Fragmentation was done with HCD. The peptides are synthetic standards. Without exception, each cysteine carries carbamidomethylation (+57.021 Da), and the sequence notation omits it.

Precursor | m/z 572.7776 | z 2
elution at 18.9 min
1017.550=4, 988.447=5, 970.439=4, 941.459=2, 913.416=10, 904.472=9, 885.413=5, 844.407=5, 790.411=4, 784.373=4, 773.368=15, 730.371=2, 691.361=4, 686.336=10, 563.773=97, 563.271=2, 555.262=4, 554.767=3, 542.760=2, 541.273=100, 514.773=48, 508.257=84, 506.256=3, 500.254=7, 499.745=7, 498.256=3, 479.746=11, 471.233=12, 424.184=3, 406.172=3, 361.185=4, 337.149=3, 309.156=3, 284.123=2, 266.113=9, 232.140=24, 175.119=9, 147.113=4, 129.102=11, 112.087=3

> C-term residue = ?
R, that is, arginine.

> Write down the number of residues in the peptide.
The peptide is 10 residues long.

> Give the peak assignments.
precursor-H2O²⁺ = 563.77, y9²⁺ = 508.26, y2 = 232.14, y6-NH3 = 773.37, y8-NH3²⁺ = 471.23, y8²⁺ = 479.75, b8 = 913.42, y5-NH3 = 686.34, y1 = 175.12, b3-H2O = 266.11, y9-NH3²⁺ = 499.75, y4-NH3 = 500.25, y7-NH3 = 844.41, y3 = 361.19, b9 = 970.44, b7 = 784.37, imm. R-NH3 = 112.09, b4-H2O = 337.15, b5-H2O = 424.18, b3 = 284.12, y8-NH3 = 941.46

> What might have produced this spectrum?
#1 EGPASWREGR, probability 99%

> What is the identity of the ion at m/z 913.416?
The peak at m/z 913.416 is the ion b8, which here means the first 8 residues (EGPASWRE), charge 1+.

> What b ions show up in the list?
b3, b7, b8 and b9.